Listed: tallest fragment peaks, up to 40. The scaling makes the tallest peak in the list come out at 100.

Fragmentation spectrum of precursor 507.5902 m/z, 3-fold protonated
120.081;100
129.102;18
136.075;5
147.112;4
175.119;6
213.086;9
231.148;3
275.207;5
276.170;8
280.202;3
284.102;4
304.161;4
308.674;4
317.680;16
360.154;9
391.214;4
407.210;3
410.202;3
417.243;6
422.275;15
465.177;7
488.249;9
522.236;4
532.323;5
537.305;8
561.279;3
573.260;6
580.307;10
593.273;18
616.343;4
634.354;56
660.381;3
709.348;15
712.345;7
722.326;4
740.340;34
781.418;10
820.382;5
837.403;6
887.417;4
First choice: KFMDAFFPDFKK
Match probability: 0.99
Competing matches: -
Molecular formula: C75H105N15O17S | Source protein: Thioredoxin domain-containing protein 3 (NME8, Q8N427) | Organism: Homo sapiens | Neutral mass: 1519.749 Da
Peaks accounted for: 147.112 [y1]; 275.207 [y2]; 422.275 [y3]; 537.305 [y4]; 634.354 [y5]; 317.680 [y5++]; 781.418 [y6]; 391.214 [y6++]; 276.170 [b2]; 407.210 [b3]; 522.236 [b4]; 593.273 [b5]; 740.340 [b6]; 887.417 [b7]; 129.102 [y1-H2O]; 616.343 [y5-H2O]; 308.674 [y5-H2O++]; 722.326 [b6-H2O]; 712.345 [a6]; 213.086 [int PD]; 360.154 [int FPD]; 465.177 [int FMDA]; 488.249 [int PDFK]; 120.081 [immonium F]

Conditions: Sample origin: Homo sapiens. Fragmentation by HCD.